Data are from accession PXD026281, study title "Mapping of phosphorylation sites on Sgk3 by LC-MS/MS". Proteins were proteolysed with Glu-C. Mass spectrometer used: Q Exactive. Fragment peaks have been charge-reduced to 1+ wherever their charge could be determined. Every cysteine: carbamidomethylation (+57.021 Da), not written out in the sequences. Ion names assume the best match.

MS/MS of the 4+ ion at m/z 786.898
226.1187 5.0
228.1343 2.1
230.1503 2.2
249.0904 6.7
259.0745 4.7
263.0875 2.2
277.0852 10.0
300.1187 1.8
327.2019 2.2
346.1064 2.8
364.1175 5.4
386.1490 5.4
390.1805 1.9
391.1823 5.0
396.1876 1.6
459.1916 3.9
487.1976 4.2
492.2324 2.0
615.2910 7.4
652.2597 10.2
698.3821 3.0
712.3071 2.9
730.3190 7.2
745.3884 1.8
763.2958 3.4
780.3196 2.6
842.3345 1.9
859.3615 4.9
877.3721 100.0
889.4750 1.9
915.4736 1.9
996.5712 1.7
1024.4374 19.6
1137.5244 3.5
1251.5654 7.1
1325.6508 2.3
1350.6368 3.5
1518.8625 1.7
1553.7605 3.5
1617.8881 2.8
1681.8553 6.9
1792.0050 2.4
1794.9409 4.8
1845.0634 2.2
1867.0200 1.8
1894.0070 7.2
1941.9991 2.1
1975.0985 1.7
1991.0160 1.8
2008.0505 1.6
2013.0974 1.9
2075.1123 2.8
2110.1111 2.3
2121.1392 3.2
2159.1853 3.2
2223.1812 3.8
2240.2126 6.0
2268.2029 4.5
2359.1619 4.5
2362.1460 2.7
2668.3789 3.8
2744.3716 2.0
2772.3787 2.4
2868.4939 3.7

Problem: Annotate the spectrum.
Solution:
* 263.09 = y2 +DE
* 391.18 = y3 +K
* 492.23 = y4 +T
* 652.26 = y5 +C
* 780.32 = y6 +Q
* 877.37 = y7 +P
* 1024.44 = y8 +F
* 1137.52 = y9 +L
* 1251.57 = y10 +N
* 1350.64 = y11 +V
* 2668.38 = y22
* 2868.49 = y24 +SI
* 277.09 = b2 +M[Oxidation]E
* 364.12 = b3 +S
* 1325.65 = b11
* 1553.76 = b13 +VE
* 1681.86 = b14 +K
* 1794.94 = b15 +I
* 1894.01 = b16 +V
* 2008.05 = b17 +N
* 2121.14 = b18 +L
* 2268.20 = b19 +F
* 763.30 = y6-NH3
* 859.36 = y7-H2O
* 259.07 = b2-H2O
* 300.12 = b3-CH4SO
* 346.11 = b3-H2O
* 459.19 = b4-H2O
* 1991.02 = b17-NH3
* 249.09 = a2
* 2240.21 = a19
* 226.12 = int(PQ)
* 228.13 = int(NL)
* 230.15 = int(TK)
* 327.20 = int(IVN)
* 386.15 = int(PQC)
* 390.18 = int(CTK)
* 487.20 = int(PQCT)
* 615.29 = int(PQCTK)
* 730.32 = int(PQCTKD)

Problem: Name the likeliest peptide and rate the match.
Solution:
  M[Oxidation]ESILQNKHLDVEKIVNLFPQCTKDE (prob. 99%)

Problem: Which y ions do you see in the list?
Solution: y2, y3, y4, y5, y6, y7, y8, y9, y10, y11, y22 and y24.

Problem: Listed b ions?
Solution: b2, b3, b11, b13, b14, b15, b16, b17, b18 and b19.

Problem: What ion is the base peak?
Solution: m/z 877.3721 is due to y7, that is, the last 7 residues (PQCTKDE), charge 1+.

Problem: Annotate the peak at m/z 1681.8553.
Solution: m/z 1681.8553 is b14: the first 14 residues (MESILQNKHLDVEK), charge 1+.